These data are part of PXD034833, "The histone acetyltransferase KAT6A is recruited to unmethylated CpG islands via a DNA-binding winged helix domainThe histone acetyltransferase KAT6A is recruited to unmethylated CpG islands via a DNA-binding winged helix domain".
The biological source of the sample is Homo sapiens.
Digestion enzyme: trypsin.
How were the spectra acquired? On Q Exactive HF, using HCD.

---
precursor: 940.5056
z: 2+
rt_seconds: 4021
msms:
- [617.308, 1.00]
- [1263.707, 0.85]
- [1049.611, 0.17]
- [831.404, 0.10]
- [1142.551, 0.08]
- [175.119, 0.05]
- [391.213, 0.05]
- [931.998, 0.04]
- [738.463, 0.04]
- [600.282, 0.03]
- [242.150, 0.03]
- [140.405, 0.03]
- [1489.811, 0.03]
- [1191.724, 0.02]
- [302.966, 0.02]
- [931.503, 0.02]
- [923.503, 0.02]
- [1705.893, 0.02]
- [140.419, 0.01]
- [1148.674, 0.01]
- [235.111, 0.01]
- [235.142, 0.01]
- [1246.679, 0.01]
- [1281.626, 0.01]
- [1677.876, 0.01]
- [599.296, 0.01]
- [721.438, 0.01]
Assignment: LQLNLRPVDVDPECLR, 90%
Error: -1.0 ppm; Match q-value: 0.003
Ion assignments:
ion	m/z
y1+ +R	175.119
y3+ +CL	391.213
y5+ +PE	617.308
y7+ +VD	831.404
y10+ +PVD	1142.551
b2+ +LQ	242.150
b6+	738.463
b9+ +PVD	1049.611
b10+ +V	1148.674
b11+ +D	1263.707
b13+ +PE	1489.811
b15+ +CL	1705.893
y5-H2O+	599.296
y5-NH3+	600.282
y11-NH3+	1281.626
b6-NH3+	721.438
b11-NH3+	1246.679
p-H2O++	931.503
p-NH3++	931.998